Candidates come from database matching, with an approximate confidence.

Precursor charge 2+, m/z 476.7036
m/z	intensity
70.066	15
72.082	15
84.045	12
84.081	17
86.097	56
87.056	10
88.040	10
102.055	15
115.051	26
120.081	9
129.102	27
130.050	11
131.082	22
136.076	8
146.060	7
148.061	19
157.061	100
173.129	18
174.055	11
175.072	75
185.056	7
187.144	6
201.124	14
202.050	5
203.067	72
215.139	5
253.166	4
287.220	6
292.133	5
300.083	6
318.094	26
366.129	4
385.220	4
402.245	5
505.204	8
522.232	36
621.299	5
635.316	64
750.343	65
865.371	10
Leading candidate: SDDLRW[+31.9898]E, probability 90%
Modified residues: dioxidation on W6; Chemical formula: C39H57N11O17; Calculated monoisotopic mass: 951.3934 Da; Share of listed intensity explained: 60%; Bonds covered: 6 of 6; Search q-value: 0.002; Species: Homo sapiens; Precursor neutral mass: 951.393 Da
Peak labels:
70.066	15	n/a
72.082	15	n/a
84.045	12	imm(E-H2O)
84.081	17	n/a
86.097	56	imm(L/I)
87.056	10	n/a
88.040	10	imm(D)
102.055	15	imm(E)
115.051	26	n/a
120.081	9	n/a
129.102	27	n/a
130.050	11	y1-H2O
131.082	22	n/a
136.076	8	n/a
146.060	7	n/a
148.061	19	y1
157.061	100	n/a
173.129	18	n/a
174.055	11	n/a
175.072	75	a2
185.056	7	b2-H2O
187.144	6	n/a
201.124	14	n/a
202.050	5	n/a
203.067	72	b2
215.139	5	n/a
253.166	4	n/a
287.220	6	n/a
292.133	5	n/a
300.083	6	b3-H2O
318.094	26	b3
366.129	4	y2
385.220	4	internal DLR
402.245	5	n/a
505.204	8	y3-NH3
522.232	36	y3
621.299	5	n/a
635.316	64	y4
750.343	65	y5
865.371	10	y6

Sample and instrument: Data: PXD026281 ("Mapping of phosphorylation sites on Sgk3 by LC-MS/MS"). Species sampled: Homo sapiens. Sample details: strain: HEK 293T cells (expression host); material: purified recombinant Sgk3 protein; extract: GluC digest. The digesting enzyme was Glu-C. Instrument of acquisition: Q Exactive. Where isotope peaks gave a fragment's charge, it was converted to its singly charged m/z.